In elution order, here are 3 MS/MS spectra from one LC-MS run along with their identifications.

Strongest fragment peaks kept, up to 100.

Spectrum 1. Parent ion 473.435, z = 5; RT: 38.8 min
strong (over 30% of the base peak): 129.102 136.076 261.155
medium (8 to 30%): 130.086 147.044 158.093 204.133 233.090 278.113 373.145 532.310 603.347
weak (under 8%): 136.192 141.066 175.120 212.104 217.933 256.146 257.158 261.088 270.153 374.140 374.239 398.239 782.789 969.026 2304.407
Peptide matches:
1. YNAAGGSHVDSIGHGTHVAGTIGGK | highly likely
Theoretical neutral mass: 2362.1414 Da; Protein match: Alkaline protease 1 (alp1, P28296)
Explained peaks: [(136.076, "Y immonium"), (261.155, "y3"), (129.102, "y1-H2O"), (603.347, "y7"), (278.113, "b2"), (204.133, "y2"), (532.310, "y6"), (130.086, "y1-NH3"), (374.239, "y4"), (261.088, "b2-NH3")]

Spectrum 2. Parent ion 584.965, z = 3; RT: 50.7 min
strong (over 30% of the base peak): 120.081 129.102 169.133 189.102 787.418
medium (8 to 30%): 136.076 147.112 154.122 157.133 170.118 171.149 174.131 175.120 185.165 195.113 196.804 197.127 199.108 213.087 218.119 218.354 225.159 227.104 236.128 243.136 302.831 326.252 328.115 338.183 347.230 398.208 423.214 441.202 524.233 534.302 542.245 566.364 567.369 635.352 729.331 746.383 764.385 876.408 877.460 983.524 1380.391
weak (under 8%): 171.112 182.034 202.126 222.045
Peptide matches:
1. KEASPESFLETPVYR | almost certain
Theoretical neutral mass: 1751.8730 Da; Protein match: Laccase abr2 (abr2, E9RBR0)
Explained peaks: [(120.081, "F immonium"), (534.302, "y4"), (764.385, "y6"), (136.076, "Y immonium"), (175.120, "y1"), (876.408, "b8"), (746.383, "y6-H2O"), (338.183, "y2"), (635.352, "y5"), (729.331, "b7"), (398.208, "b4-H2O")]

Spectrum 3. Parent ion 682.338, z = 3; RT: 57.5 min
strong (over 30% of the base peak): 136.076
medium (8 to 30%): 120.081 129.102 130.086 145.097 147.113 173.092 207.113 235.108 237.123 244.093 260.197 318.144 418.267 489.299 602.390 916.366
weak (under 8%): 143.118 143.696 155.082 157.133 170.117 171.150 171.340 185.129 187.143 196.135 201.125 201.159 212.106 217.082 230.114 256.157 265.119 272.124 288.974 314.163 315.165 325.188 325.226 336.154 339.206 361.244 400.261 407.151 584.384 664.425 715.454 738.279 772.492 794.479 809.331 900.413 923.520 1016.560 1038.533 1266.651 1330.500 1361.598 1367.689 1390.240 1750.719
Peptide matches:
1. ATYAGDVTDIDEGILAGTLK + a sodium ion in place of a proton (+21.982 Da) (site open) | highly likely
Explained peaks: [(136.076, "Y immonium"), (602.390, "y6"), (145.097, "a2"), (318.144, "b3-H2O"), (489.299, "y5"), (147.113, "y1"), (207.113, "int YA-CO"), (129.102, "y1-H2O"), (418.267, "y4"), (237.123, "int TY-CO"), (173.092, "b2"), (260.197, "y2"), (130.086, "y1-NH3"), (235.108, "int YA"), (244.093, "int AGD"), (772.492, "y8"), (1038.533, "y10"), (1266.651, "y12"), (1367.689, "y13"), (361.244, "y3"), (201.125, "y4-NH3^2+"), (157.133, "int LA-CO"), (217.082, "int TD"), (336.154, "b3"), (230.114, "int AGT"), (923.520, "y9"), (265.119, "int TY"), (584.384, "y6-H2O"), (185.129, "int LA"), (400.261, "y4-H2O"), (272.124, "int GDV"), (155.082, "b2-H2O")]

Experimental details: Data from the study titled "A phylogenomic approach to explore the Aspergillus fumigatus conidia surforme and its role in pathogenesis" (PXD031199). Trypsin shaving of 1e9 conidia for 5 min at 37 C, filtered, acidified, dried; nanoLC (C18, 90 min gradient) on Q Exactive HF, Top15 DDA, positive mode. Proteins were cut into peptides with trypsin. The experiment used Q Exactive HF as its mass spectrometer.